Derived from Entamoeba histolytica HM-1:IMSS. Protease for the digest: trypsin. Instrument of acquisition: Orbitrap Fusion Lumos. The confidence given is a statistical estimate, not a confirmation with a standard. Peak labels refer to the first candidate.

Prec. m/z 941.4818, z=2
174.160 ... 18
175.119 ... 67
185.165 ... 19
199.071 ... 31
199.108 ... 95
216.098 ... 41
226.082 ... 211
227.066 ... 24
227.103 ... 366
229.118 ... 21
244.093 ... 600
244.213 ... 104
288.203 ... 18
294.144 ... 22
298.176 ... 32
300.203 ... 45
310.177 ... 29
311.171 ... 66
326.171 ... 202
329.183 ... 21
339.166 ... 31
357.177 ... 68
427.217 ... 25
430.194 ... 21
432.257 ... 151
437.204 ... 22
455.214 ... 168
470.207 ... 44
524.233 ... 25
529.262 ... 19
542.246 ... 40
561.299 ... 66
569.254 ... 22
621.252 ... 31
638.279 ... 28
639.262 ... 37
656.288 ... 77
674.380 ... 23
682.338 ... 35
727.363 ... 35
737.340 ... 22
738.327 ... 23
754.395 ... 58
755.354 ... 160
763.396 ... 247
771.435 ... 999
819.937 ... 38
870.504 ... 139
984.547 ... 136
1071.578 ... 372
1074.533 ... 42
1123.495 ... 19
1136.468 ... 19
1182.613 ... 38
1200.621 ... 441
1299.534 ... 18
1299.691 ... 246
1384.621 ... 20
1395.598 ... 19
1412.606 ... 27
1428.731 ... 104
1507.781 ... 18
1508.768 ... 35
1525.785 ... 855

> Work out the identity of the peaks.
771.435 y7, 1525.785 y14, 244.093 b2, 1200.621 y11, 1071.578 y10, 227.103 int. PE, 763.396 y14++, 1299.691 y12, 226.082 b2-H2O, 326.171 int. PEV, 455.214 int. PEVE, 432.257 y4, 870.504 y8, 984.547 y9, 1428.731 y13, 199.108 int. PE-CO, 656.288 int. PEVESN, 357.177 b3, 175.119 y1, 561.299 y5, 311.171 int. NVP, 216.098 a2, 542.246 int. PEVES, 1182.613 y11-H2O, 819.937 y15++, 1508.768 y14-NH3, 682.338 b6, 339.166 b3-H2O, 227.066 b2-NH3, 674.380 y6, 437.204 b4-NH3, 430.194 int. VESN, 229.118 int. EV, 329.183 a3, 1507.781 y14-H2O, 288.203 y2

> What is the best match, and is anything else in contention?
ENIPEVESNVPIEGSIR (99%)

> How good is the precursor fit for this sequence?
The theoretical value, m/z 941.4813, yields a relative error of +0.6 ppm.

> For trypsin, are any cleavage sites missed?
None were missed.

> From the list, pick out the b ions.
b2, b3 and b6.